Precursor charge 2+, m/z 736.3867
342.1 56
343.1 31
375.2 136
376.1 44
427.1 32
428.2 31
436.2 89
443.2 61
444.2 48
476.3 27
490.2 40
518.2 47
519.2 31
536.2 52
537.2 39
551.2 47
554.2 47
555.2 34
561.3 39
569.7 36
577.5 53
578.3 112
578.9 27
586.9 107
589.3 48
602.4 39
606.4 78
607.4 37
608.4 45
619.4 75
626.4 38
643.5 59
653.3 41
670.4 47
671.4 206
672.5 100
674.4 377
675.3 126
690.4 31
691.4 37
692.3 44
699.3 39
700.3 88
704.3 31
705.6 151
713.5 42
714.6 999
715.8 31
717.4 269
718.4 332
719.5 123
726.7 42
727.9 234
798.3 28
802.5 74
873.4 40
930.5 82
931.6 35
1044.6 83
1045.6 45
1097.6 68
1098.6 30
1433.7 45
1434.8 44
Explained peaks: 375.2 y3; 376.1 y3 isotope; 490.2 y4; 586.9 y11^2+; 643.5 y12^2+; 653.3 b6-NH3; 670.4 b6; 674.4 y6; 675.3 y6 isotope; 798.3 b7; 802.5 y7; 930.5 y9; 931.6 y9 isotope; 1044.6 y10; 1045.6 y10 isotope; 1097.6 b10; 1098.6 b10 isotope
Possible identities:
1. WLQNGAKPSDTVR (0.99)
Modifications: none
Formula: C64H102N20O20
Mass error: +0.6 ppm
Explained intensity: 25%
Backbone bonds with an ion: 8 of 12
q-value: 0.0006
Species: Thermaerobacillus caldiproteolyticus
Observed mass: 1470.759 Da

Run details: Sample: Thermaerobacillus caldiproteolyticus. Sample details: strain: 1A02591; material: culture supernatant (secretome); medium: casein medium (0.3% casein, 0.2% yeast extract, artificial seawater, pH 7.5); time: 12 h growth at 55°C; extract: TCA/acetone precipitated proteins, trypsin digest; genome: JAEILW000000000. Proteins were digested with trypsin. The instrument in this experiment was LTQ Orbitrap Elite; ions were fragmented by CID. MS2 resolution: low (0.5 m/z tolerance).